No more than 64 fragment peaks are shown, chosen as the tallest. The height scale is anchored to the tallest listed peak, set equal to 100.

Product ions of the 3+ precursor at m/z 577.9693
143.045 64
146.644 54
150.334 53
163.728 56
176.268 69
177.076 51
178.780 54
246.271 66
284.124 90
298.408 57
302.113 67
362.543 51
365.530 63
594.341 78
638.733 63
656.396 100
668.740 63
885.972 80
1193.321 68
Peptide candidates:
1. DWVFTDQALPADLIK, probability 0.60
Peak assignments: 302.113 b(2), 656.396 y(6)

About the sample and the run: This sample is of Glycine max origin. Experimental condition: material: seed (soy ingredient); extract: Tris-HCl urea DTT PVPP buffer, tryptic digest. Enzyme: trypsin. Instrument used: Q Exactive. Fragmentation used: HCD.